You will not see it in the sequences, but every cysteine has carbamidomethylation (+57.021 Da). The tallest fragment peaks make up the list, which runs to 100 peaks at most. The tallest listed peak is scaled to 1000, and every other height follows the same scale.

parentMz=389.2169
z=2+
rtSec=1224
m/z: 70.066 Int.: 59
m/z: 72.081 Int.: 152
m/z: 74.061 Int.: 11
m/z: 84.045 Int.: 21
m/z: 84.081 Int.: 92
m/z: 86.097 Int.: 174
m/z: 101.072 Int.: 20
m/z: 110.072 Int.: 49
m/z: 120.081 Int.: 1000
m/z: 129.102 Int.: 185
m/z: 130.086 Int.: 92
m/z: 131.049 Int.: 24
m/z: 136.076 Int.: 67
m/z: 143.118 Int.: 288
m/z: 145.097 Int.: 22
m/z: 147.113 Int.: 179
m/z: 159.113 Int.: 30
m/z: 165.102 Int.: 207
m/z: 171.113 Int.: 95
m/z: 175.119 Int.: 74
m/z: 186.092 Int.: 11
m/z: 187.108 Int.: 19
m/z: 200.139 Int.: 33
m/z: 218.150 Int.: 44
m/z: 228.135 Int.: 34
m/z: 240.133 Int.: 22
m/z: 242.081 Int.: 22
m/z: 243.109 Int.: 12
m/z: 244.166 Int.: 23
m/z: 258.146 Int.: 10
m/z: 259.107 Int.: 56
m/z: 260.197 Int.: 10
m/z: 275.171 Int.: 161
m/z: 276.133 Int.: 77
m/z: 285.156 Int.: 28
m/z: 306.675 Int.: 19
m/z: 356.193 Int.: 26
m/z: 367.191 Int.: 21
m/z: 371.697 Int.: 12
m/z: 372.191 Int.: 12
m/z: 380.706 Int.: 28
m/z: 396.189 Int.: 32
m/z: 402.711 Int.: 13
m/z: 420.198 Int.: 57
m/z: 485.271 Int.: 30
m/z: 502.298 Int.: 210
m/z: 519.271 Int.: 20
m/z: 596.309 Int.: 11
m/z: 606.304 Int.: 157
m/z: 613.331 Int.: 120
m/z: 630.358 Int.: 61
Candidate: FQNIGAK, 0.99
PTMs: none
Elemental formula: C35H56N10O10
Calculated mass: 776.4181 Da
Precursor mass error: +1.5 ppm
Share of listed intensity explained: 73%
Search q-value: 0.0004
Source protein: Heat shock protein 60 (100114031, A0A7M7G1E7)
Position in protein: 87-93
Peak assignments:
| m/z | ion |
|---|---|
| 84.045 | imm Q-NH3 |
| 84.081 | imm K-NH3 |
| 86.097 | imm L/I |
| 101.072 | imm Q |
| 120.081 | imm F |
| 129.102 | y1-H2O |
| 130.086 | y1-NH3 |
| 143.118 | int(IG-CO) |
| 147.113 | y1 |
| 171.113 | int(IG) |
| 200.139 | y2-H2O |
| 218.150 | y2 |
| 228.135 | int(NI) |
| 243.109 | int(QN) |
| 258.146 | y3-NH3 |
| 259.107 | b2-NH3 |
| 275.171 | y3 |
| 276.133 | b2 |
| 285.156 | int(NIG) |
| 356.193 | int(QNI) |
| 380.706 | parent-NH3^2 |
| 485.271 | y5-NH3 |
| 502.298 | y5 |
| 613.331 | y6-NH3 |
| 630.358 | y6 |

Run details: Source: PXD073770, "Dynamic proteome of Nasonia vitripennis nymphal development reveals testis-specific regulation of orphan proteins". The sample originates from Nasonia vitripennis. Cleaved with trypsin. Spectrometer: Q Exactive HF.